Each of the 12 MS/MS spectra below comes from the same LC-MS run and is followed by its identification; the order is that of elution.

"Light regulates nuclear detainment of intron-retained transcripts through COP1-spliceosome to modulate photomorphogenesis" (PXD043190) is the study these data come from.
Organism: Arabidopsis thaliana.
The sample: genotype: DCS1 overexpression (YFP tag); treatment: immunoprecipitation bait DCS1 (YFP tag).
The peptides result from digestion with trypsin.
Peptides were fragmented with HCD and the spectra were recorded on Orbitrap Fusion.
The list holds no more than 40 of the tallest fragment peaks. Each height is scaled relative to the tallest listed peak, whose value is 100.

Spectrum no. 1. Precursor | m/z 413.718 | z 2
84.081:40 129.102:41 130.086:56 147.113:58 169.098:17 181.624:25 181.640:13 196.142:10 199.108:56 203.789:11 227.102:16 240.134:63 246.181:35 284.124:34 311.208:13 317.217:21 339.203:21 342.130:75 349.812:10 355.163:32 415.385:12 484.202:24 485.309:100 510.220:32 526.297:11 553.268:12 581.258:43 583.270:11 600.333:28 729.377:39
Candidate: PEDPAAVK (99%)
Backbone bonds with an ion: 6 of 7 | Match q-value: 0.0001
Peak identities:
84.081 40 Imm-K-NH3
129.102 41 y1-H2O+
130.086 56 y1-NH3+
147.113 58 y1+
169.098 17 int PA
181.624 25 unknown
181.640 13 unknown
196.142 10 unknown
199.108 56 a2+
203.789 11 unknown
227.102 16 b2+
240.134 63 int PAA
246.181 35 y2+
284.124 34 int DPA
311.208 13 unknown
317.217 21 y3+
339.203 21 int PAAV
342.130 75 b3+
349.812 10 unknown
355.163 32 int DPAA
415.385 12 unknown
484.202 24 unknown
485.309 100 y5+
510.220 32 b5+
526.297 11 unknown
553.268 12 unknown
581.258 43 b6+
583.270 11 unknown
600.333 28 y6+
729.377 39 y7+

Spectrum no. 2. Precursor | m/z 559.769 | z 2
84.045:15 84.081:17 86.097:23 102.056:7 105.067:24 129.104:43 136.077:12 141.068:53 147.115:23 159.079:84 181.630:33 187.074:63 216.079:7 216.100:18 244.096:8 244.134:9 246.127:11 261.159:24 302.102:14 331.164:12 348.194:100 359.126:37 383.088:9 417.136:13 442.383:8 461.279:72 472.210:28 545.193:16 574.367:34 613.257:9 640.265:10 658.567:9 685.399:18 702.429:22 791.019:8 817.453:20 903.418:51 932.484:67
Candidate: GEDDQIISNK (99%)
Backbone bonds with an ion: 8 of 9 | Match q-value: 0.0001
Peak identities:
84.045 15 Imm-E-H2O
84.081 17 Imm-K-NH3
86.097 23 Imm-L/I
102.056 7 Imm-E
105.067 24 unknown
129.104 43 y1-H2O+
136.077 12 unknown
141.068 53 unknown
147.115 23 y1+
159.079 84 a2+
181.630 33 unknown
187.074 63 b2+
216.079 7 unknown
216.100 18 int DQ-CO
244.096 8 int DQ
244.134 9 y2-NH3+
246.127 11 unknown
261.159 24 y2+
302.102 14 b3+
331.164 12 y3-NH3+
348.194 100 y3+
359.126 37 int DDQ
383.088 9 unknown
417.136 13 b4+
442.383 8 unknown
461.279 72 y4+
472.210 28 int DDQI
545.193 16 b5+
574.367 34 y5+
613.257 9 unknown
640.265 10 b6-H2O+
658.567 9 unknown
685.399 18 y6-NH3+
702.429 22 y6+
791.019 8 unknown
817.453 20 y7+
903.418 51 unknown
932.484 67 y8+

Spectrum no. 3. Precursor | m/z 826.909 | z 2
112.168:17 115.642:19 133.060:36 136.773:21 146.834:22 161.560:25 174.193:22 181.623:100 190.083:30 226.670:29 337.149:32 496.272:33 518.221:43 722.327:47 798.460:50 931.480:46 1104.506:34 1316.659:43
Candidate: TSSGSSSKPPSTIVFGN (90%)
Backbone bonds with an ion: 5 of 16 | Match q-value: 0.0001
Peak identities:
112.168 17 unknown
115.642 19 unknown
133.060 36 y1+
136.773 21 unknown
146.834 22 unknown
161.560 25 unknown
174.193 22 unknown
181.623 100 unknown
190.083 30 y2+
226.670 29 unknown
337.149 32 y3+
496.272 33 int PPSTI
518.221 43 unknown
722.327 47 b8+
798.460 50 unknown
931.480 46 y9+
1104.506 34 b12+
1316.659 43 b14+

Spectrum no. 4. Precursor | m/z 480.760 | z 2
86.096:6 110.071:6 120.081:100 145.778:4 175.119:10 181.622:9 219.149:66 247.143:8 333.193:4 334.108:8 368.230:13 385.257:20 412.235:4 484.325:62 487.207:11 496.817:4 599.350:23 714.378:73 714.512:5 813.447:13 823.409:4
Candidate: FVDDVPIR (99%)
Backbone bonds with an ion: 6 of 7 | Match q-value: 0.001
Peak identities:
86.096 6 Imm-L/I
110.071 6 unknown
120.081 100 Imm-F
145.778 4 unknown
175.119 10 y1+
181.622 9 unknown
219.149 66 a2+
247.143 8 b2+
333.193 4 unknown
334.108 8 unknown
368.230 13 y3-NH3+
385.257 20 y3+
412.235 4 unknown
484.325 62 y4+
487.207 11 unknown
496.817 4 unknown
599.350 23 y5+
714.378 73 y6+
714.512 5 unknown
813.447 13 y7+
823.409 4 unknown

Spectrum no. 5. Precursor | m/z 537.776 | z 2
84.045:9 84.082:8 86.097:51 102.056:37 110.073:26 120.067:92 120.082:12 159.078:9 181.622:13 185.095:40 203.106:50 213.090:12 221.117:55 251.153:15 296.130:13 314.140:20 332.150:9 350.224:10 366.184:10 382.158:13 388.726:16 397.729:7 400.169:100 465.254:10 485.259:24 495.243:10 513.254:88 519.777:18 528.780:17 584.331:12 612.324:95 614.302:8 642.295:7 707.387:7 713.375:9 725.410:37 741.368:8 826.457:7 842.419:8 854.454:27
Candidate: FDHIVIETT (99%)
Backbone bonds with an ion: 6 of 8 | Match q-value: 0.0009
Peak identities:
84.045 9 Imm-E-H2O
84.082 8 unknown
86.097 51 Imm-L/I
102.056 37 y1-H2O+
110.073 26 Imm-H
120.067 92 y1+
120.082 12 Imm-F
159.078 9 unknown
181.622 13 unknown
185.095 40 unknown
203.106 50 y2-H2O+
213.090 12 unknown
221.117 55 y2+
251.153 15 int HI
296.130 13 unknown
314.140 20 unknown
332.150 9 y3-H2O+
350.224 10 int HIV
366.184 10 int DHI
382.158 13 b3-H2O+
388.726 16 unknown
397.729 7 y7-H2O++
400.169 100 b3+
465.254 10 int DHIV
485.259 24 a4+
495.243 10 b4-H2O+
513.254 88 b4+
519.777 18 unknown
528.780 17 precursor-H2O++
584.331 12 a5+
612.324 95 b5+
614.302 8 unknown
642.295 7 unknown
707.387 7 unknown
713.375 9 unknown
725.410 37 b6+
741.368 8 unknown
826.457 7 a7+
842.419 8 unknown
854.454 27 b7+

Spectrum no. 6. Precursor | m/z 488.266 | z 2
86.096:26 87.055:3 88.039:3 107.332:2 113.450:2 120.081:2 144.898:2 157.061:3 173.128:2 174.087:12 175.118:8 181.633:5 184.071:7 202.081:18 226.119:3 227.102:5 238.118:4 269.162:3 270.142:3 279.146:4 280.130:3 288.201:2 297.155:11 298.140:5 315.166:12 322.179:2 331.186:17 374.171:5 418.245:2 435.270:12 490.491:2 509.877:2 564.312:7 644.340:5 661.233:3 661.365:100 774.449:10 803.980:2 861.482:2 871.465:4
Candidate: NSLPEFLR (99%)
Backbone bonds with an ion: 7 of 7 | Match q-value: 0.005
Peak identities:
86.096 26 Imm-L/I
87.055 3 a1+
88.039 3 unknown
107.332 2 unknown
113.450 2 unknown
120.081 2 Imm-F
144.898 2 unknown
157.061 3 unknown
173.128 2 unknown
174.087 12 a2+
175.118 8 y1+
181.633 5 unknown
184.071 7 b2-H2O+
202.081 18 b2+
226.119 3 unknown
227.102 5 int PE
238.118 4 unknown
269.162 3 unknown
270.142 3 unknown
279.146 4 unknown
280.130 3 unknown
288.201 2 y2+
297.155 11 b3-H2O+
298.140 5 b3-NH3+
315.166 12 b3+
322.179 2 y5-H2O++
331.186 17 y5++
374.171 5 int PEF
418.245 2 y3-NH3+
435.270 12 y3+
490.491 2 unknown
509.877 2 unknown
564.312 7 y4+
644.340 5 y5-NH3+
661.233 3 unknown
661.365 100 y5+
774.449 10 y6+
803.980 2 unknown
861.482 2 y7+
871.465 4 unknown

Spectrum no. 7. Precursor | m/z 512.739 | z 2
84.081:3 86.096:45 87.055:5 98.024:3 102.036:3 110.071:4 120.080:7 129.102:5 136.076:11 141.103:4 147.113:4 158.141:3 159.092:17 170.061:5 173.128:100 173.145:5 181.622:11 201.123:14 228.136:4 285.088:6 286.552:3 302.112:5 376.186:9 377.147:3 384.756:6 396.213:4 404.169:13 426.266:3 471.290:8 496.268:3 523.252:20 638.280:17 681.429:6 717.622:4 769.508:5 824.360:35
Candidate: SIWDFNDK (99%)
Backbone bonds with an ion: 5 of 7 | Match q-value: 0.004
Peak identities:
84.081 3 Imm-K-NH3
86.096 45 Imm-L/I
87.055 5 Imm-N
98.024 3 unknown
102.036 3 unknown
110.071 4 unknown
120.080 7 Imm-F
129.102 5 y1-H2O+
136.076 11 unknown
141.103 4 unknown
147.113 4 y1+
158.141 3 unknown
159.092 17 Imm-W
170.061 5 unknown
173.128 100 a2+
173.145 5 unknown
181.622 11 unknown
201.123 14 b2+
228.136 4 unknown
285.088 6 unknown
286.552 3 unknown
302.112 5 int WD
376.186 9 y3+
377.147 3 int DFN
384.756 6 unknown
396.213 4 unknown
404.169 13 y6-NH3++
426.266 3 unknown
471.290 8 unknown
496.268 3 unknown
523.252 20 y4+
638.280 17 y5+
681.429 6 unknown
717.622 4 unknown
769.508 5 unknown
824.360 35 y6+

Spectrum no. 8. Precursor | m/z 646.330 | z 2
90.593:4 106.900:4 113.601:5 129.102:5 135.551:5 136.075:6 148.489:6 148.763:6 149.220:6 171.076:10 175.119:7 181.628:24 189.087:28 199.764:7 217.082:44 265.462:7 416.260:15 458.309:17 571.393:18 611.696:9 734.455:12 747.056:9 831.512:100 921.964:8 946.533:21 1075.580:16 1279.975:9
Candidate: SEEDPYLAIVR (99%)
Backbone bonds with an ion: 7 of 10 | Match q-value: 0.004
Peak identities:
90.593 4 unknown
106.900 4 unknown
113.601 5 unknown
129.102 5 unknown
135.551 5 unknown
136.075 6 Imm-Y
148.489 6 unknown
148.763 6 unknown
149.220 6 unknown
171.076 10 unknown
175.119 7 y1+
181.628 24 unknown
189.087 28 a2+
199.764 7 unknown
217.082 44 b2+
265.462 7 unknown
416.260 15 y7++
458.309 17 y4+
571.393 18 y5+
611.696 9 unknown
734.455 12 y6+
747.056 9 unknown
831.512 100 y7+
921.964 8 unknown
946.533 21 y8+
1075.580 16 y9+
1279.975 9 unknown

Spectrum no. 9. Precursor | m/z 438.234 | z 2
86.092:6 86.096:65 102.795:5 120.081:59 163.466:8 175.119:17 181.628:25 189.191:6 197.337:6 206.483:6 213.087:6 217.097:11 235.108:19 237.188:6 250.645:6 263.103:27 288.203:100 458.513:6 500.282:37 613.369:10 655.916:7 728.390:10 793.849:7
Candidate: FDIPDIR (99%)
Backbone bonds with an ion: 5 of 6 | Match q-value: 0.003
Peak identities:
86.092 6 unknown
86.096 65 Imm-L/I
102.795 5 unknown
120.081 59 Imm-F
163.466 8 unknown
175.119 17 y1+
181.628 25 unknown
189.191 6 unknown
197.337 6 unknown
206.483 6 unknown
213.087 6 int PD
217.097 11 unknown
235.108 19 a2+
237.188 6 unknown
250.645 6 y4++
263.103 27 b2+
288.203 100 y2+
458.513 6 unknown
500.282 37 y4+
613.369 10 y5+
655.916 7 unknown
728.390 10 y6+
793.849 7 unknown

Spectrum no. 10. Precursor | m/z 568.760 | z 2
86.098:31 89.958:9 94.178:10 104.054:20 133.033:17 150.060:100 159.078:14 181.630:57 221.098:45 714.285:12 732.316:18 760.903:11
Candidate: SASEIEDLAAM (85%)
Backbone bonds with an ion: 4 of 10 | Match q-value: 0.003
Peak identities:
86.098 31 Imm-L/I
89.958 9 unknown
94.178 10 unknown
104.054 20 Imm-M
133.033 17 unknown
150.060 100 y1+
159.078 14 b2+
181.630 57 unknown
221.098 45 y2+
714.285 12 b7-H2O+
732.316 18 b7+
760.903 11 unknown

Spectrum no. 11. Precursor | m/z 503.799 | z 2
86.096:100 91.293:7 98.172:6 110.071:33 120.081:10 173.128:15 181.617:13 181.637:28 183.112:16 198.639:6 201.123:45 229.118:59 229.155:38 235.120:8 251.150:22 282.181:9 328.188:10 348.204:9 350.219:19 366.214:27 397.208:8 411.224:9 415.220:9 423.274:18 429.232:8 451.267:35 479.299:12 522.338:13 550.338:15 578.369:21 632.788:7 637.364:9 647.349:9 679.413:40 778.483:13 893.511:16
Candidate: LDVTVLHPL (99%)
Backbone bonds with an ion: 7 of 8 | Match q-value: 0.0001
Peak identities:
86.096 100 Imm-L/I
91.293 7 unknown
98.172 6 unknown
110.071 33 Imm-H
120.081 10 unknown
173.128 15 unknown
181.617 13 unknown
181.637 28 unknown
183.112 16 unknown
198.639 6 unknown
201.123 45 a2+
229.118 59 b2+
229.155 38 y2+
235.120 8 int HP
251.150 22 int LH
282.181 9 unknown
328.188 10 b3+
348.204 9 y3-H2O+
350.219 19 int VLH
366.214 27 y3+
397.208 8 unknown
411.224 9 b4-H2O+
415.220 9 int DVTV
423.274 18 unknown
429.232 8 b4+
451.267 35 int TVLH
479.299 12 y4+
522.338 13 unknown
550.338 15 unknown
578.369 21 y5+
632.788 7 unknown
637.364 9 unknown
647.349 9 unknown
679.413 40 y6+
778.483 13 y7+
893.511 16 y8+

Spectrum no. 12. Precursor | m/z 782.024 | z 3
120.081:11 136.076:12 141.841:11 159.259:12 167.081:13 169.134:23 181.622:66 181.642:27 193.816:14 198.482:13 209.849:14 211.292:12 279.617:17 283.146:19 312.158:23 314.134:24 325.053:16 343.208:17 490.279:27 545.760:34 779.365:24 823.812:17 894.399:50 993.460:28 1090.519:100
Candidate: YFDSVESLPSEPVDSSDFAPR (90%)
Backbone bonds with an ion: 6 of 20 | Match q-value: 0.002
Peak identities:
120.081 11 Imm-F
136.076 12 Imm-Y
141.841 11 unknown
159.259 12 unknown
167.081 13 unknown
169.134 23 unknown
181.622 66 unknown
181.642 27 unknown
193.816 14 unknown
198.482 13 unknown
209.849 14 unknown
211.292 12 unknown
279.617 17 unknown
283.146 19 a2+
312.158 23 unknown
314.134 24 int PSE
325.053 16 unknown
343.208 17 y3+
490.279 27 y4+
545.760 34 y10++
779.365 24 y7+
823.812 17 unknown
894.399 50 y8+
993.460 28 y9+
1090.519 100 y10+